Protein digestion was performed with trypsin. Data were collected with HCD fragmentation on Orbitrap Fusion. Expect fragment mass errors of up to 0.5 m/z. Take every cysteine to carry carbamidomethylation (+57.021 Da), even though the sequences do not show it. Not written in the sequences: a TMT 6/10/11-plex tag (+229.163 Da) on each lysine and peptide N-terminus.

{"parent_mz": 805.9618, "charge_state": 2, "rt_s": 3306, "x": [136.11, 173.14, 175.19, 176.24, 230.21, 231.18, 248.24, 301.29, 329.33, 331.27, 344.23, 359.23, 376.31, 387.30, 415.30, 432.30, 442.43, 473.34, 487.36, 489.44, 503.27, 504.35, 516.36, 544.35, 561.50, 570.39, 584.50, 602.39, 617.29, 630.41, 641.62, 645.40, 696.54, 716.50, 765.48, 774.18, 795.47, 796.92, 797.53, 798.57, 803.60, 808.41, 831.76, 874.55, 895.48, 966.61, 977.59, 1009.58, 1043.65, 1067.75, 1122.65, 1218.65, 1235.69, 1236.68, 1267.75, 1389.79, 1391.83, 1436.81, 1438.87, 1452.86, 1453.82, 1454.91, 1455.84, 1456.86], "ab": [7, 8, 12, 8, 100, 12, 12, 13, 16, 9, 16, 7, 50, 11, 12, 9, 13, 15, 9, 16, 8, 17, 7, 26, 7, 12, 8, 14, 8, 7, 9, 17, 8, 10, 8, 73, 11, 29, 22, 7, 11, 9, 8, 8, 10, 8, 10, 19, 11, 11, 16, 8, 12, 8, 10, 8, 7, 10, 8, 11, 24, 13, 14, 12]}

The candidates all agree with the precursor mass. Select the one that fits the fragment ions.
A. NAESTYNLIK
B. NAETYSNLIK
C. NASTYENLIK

B, which is NAETYSNLIK.

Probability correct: 99%
Assignments: y1 (376.31) | y2 (489.44) | y3 (602.39) | y4 (716.50) | y5 (803.60) | y6 (966.61) | y7 (1067.75) | y9 (1267.75) | b1 (344.23) | b2 (415.30) | b3 (544.35) | b4 (645.40) | b5 (808.41) | b6 (895.48) | b7 (1009.58) | b8 (1122.65) | b9 (1235.69) | y1-NH3 (359.23) | y3-H2O (584.50) | b9-NH3 (1218.65) | a2 (387.30) | a3 (516.36) | a4 (617.29) | parent-H2O^2 (796.92) | imm Y (136.11) | b9 isotope (1236.68)